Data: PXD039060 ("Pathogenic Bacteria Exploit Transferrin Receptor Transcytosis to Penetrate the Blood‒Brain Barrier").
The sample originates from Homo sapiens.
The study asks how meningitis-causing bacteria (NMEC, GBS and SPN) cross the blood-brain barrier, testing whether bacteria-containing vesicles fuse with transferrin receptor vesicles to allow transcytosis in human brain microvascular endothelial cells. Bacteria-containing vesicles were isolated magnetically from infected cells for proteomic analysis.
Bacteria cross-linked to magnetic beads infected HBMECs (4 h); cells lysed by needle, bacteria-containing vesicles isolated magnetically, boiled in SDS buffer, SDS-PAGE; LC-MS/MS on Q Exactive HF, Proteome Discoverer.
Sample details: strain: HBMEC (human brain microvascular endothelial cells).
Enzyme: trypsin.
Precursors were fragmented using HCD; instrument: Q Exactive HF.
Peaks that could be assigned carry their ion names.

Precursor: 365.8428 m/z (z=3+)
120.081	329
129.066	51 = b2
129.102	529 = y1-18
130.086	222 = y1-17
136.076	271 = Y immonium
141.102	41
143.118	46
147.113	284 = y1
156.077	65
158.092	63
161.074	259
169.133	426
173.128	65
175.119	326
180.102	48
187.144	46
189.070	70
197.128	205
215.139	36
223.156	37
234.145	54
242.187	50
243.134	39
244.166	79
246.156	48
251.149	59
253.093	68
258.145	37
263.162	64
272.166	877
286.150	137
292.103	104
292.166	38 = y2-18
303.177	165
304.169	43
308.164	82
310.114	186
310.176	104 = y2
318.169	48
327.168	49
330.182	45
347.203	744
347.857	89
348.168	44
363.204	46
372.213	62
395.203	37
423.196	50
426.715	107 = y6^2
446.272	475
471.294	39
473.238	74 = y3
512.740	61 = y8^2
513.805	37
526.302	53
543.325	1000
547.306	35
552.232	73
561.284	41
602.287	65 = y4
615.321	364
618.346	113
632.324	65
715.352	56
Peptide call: AGDHIEYYK, probability 90%
Modified residues: none | Molecular formula: C50H70N12O16 | Monoisotopic mass: 1094.5033 Da | Matched intensity: 19% | Bonds covered: 7 of 8 | Protein match: Mitochondrial inner membrane protein OXA1L (OXA1L, Q15070) | Organism: Homo sapiens | Termini: one end was not made by the enzyme | Order not fixed by the main ion series: H4-I5